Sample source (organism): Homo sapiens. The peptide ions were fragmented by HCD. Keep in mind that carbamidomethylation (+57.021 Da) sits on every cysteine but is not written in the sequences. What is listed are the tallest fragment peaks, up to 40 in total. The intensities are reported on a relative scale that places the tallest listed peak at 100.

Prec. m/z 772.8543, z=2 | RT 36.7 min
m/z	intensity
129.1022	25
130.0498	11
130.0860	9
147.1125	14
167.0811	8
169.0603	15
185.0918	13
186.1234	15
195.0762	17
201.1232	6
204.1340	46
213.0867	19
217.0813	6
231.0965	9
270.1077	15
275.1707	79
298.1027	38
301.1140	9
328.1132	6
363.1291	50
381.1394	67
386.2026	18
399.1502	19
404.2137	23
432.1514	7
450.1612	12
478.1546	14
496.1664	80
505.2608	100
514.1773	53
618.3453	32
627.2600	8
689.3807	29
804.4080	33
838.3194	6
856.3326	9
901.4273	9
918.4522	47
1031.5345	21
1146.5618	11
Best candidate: [Gln->pyro-Glu]-QGETDLNDAITEAGK (99%)
Theoretical neutral mass: 1543.7002 Da
Matched intensity: 86%
Bonds covered: 13 of 14
Protein match: Sorting nexin-9 (SNX9, Q9Y5X1)
Position in protein: 455-469
Observed mass: 1543.694 Da
Labelled peaks: y1 = 147.11; y2 = 204.13; y3 = 275.17; y4 = 404.21; y5 = 505.26; y6 = 618.35; y7 = 689.38; y8 = 804.41; y9 = 918.45; y10 = 1031.53; y11 = 1146.56; b2 = 169.06; b3 = 298.10; b4 = 399.15; b5 = 514.18; b6 = 627.26; b8 = 856.33; y1-H2O = 129.10; y1-NH3 = 130.09; y2-H2O = 186.12; y4-H2O = 386.20; y9-NH3 = 901.43; b4-H2O = 381.14; b5-H2O = 496.17; b8-H2O = 838.32; a3 = 270.11; int ET-H2O = 213.09; int TD = 217.08; int ET = 231.10; int NDA = 301.11